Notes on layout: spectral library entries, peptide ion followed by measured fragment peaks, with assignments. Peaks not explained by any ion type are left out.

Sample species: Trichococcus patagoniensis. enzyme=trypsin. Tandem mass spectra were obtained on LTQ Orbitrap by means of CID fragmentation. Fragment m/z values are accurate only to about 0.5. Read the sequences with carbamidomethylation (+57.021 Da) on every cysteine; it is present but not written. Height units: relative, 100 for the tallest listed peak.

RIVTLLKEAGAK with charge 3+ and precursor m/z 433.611
275.10 17 y3
302.02 32 y6++
346.21 28 y4
369.15 15 b3
415.27 100 y8++
583.54 31 b5
Certainty: high, 90%

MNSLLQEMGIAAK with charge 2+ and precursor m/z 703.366
289.15 31 y3
332.89 12 b3
459.13 15 y5
669.28 17 b6-H2O
694.23 50 prec-H2O++
719.14 54 y7
798.09 15 b7-H2O
799.11 20 b7-NH3
930.22 21 b8-NH3
960.07 100 y9
1117.34 72 b10
1160.14 47 y11
Certainty: very high, 99%

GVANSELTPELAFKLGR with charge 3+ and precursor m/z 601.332
346.42 15 y6++
473.27 11 y4
515.99 22 y9++
558.11 16 b6
566.03 38 y10++
591.89 56 b12++
622.75 86 y11++
687.42 36 y12++
730.77 61 y13++
814.49 68 b16++
823.33 79 y15++
869.27 100 b9
870.26 38 b9 13C
1030.36 10 y9
Certainty: very high, 99%